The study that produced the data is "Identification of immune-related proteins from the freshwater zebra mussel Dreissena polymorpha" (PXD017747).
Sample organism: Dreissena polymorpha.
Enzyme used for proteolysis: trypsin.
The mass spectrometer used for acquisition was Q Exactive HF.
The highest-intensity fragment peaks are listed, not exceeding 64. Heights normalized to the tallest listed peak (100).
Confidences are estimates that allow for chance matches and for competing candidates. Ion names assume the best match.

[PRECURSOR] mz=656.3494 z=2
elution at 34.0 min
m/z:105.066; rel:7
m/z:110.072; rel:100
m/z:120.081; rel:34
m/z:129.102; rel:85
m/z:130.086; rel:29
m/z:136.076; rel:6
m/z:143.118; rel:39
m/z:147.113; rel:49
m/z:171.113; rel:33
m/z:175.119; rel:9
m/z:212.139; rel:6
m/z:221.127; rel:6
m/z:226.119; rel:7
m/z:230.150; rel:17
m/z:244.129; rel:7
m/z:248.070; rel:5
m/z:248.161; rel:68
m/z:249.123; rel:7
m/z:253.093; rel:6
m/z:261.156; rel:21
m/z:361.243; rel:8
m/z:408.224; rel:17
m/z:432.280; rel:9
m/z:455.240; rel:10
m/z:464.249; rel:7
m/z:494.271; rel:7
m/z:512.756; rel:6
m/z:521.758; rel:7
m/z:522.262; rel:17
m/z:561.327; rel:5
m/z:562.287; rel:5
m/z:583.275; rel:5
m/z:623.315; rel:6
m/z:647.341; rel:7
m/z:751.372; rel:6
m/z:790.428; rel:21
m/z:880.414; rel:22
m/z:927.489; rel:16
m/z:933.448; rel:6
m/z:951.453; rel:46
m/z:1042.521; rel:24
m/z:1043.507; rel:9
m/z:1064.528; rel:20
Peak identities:
y1 +K	147.11
y2 +T	248.16
y3 +I	361.24
y4 +A	432.28
y5 +E	561.33
y7 +TQ	790.43
y8 +H	927.49
y8^2	464.25
y9 +D	1042.52
y9^2	521.76
b2 +GL	171.11
b5 +VDH	522.26
b6 +T	623.32
b7 +Q	751.37
b8 +E	880.41
b9 +A	951.45
b10 +I	1064.53
y1-H2O	129.10
y1-NH3	130.09
y2-H2O	230.15
y8-H2O^2	455.24
y9-H2O^2	512.76
y10-H2O^2	562.29
b9-H2O	933.45
a2	143.12
a5	494.27
p-H2O^2	647.34
DH internal	253.09
immonium H	110.07
Peptide call: GLVDHTQEAITK
Match confidence: almost certain
Chemical formula: C56H94N16O20
Calculated monoisotopic mass: 1310.6830 Da
Mass error: +0.9 ppm
Explained intensity: 82%
Bond coverage: 10 of 11
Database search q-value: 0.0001
Species: Dreissena polymorpha
Precursor neutral mass: 1310.684 Da
Order not shown by the fragments: G1-L2